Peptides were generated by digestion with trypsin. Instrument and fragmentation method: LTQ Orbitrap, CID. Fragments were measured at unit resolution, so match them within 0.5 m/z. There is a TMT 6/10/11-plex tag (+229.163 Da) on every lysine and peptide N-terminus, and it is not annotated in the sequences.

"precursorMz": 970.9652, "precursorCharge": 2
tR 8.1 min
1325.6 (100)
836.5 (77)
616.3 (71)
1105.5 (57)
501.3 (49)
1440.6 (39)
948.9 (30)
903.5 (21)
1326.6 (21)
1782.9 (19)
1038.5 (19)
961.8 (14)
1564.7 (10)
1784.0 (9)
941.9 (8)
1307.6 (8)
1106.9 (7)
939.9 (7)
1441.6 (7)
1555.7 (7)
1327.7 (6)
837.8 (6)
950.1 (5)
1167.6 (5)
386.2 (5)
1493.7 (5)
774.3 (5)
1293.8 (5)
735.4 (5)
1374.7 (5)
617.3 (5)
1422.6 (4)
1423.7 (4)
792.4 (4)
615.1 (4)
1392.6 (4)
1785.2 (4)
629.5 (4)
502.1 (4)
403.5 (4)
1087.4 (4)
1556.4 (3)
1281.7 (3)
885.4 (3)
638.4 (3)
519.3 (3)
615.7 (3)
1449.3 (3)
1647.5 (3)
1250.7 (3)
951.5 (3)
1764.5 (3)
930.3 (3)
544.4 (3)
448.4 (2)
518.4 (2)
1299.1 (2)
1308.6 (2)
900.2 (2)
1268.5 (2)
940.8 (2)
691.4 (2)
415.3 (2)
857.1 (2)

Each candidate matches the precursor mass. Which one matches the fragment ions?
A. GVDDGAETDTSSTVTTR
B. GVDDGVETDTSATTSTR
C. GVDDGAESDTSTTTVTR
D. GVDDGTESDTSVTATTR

D

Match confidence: 99%
Explained peaks:
448.4: y4
735.4: y7 +SVT
836.5: y8 +T
951.5: y9 +D
1038.5: y10 +S
1167.6: y11 +E
1325.6: y13 +GT
1440.6: y14 +D
1555.7: y15 +D
386.2: b2 +GV
501.3: b3 +D
616.3: b4 +D
774.3: b6 +GT
903.5: b7 +E
1105.5: b9 +SD
1392.6: b12 +TSV
1493.7: b13 +T
1564.7: b14 +A
1250.7: y12-H2O
1307.6: y13-H2O
1422.6: y14-H2O
885.4: b7-H2O
1087.4: b9-H2O
1374.7: b12-H2O
961.8: parent-H2O²⁺
617.3: b4 13C
1326.6: y13 13C
1441.6: y14 13C